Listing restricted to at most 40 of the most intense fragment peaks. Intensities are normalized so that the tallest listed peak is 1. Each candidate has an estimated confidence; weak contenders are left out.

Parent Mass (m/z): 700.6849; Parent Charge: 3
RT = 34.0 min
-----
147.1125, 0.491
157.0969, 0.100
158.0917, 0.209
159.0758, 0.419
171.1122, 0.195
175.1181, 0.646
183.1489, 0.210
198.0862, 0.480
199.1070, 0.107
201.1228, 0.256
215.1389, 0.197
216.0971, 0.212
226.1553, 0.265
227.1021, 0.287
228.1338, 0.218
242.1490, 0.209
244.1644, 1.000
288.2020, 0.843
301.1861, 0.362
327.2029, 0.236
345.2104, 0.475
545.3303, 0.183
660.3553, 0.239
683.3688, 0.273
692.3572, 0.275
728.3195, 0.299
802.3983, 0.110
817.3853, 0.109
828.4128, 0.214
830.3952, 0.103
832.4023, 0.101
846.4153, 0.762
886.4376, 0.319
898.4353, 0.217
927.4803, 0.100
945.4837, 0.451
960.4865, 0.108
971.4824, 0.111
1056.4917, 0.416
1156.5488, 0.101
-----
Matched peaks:
| m/z | ion |
|---|---|
| 147.1125 | y1+ |
| 157.0969 | internal VG |
| 159.0758 | b2+ |
| 171.1122 | internal GL |
| 198.0862 | b3-H2O+ |
| 199.1070 | internal TP |
| 201.1228 | internal SI |
| 215.1389 | internal IT |
| 216.0971 | b3+ |
| 226.1553 | y2-H2O+ |
| 227.1021 | internal PE |
| 242.1490 | internal GLA |
| 244.1644 | y2+ |
| 327.2029 | y3-H2O+ |
| 345.2104 | y3+ |
| 545.3303 | y5+ |
| 660.3553 | y6+ |
| 802.3983 | a8+ |
| 828.4128 | y8-H2O+ |
| 830.3952 | b8+ |
| 846.4153 | y8+ |
| 886.4376 | y16++ |
| 927.4803 | y9-H2O+ |
| 945.4837 | y9+ |
| 971.4824 | y18++ |
| 1056.4917 | b10+ |
Candidate: GTGLANRC(cam)PEVVGEDSITPK (prob. 99%)
Matched intensity: 67%
Bonds covered: 12 of 19
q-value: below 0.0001

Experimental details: Organism(s): Phaeodactylum tricornutum. Sample conditions: material: cells. Protease for the digest: trypsin. The instrument in this experiment was Q Exactive Plus.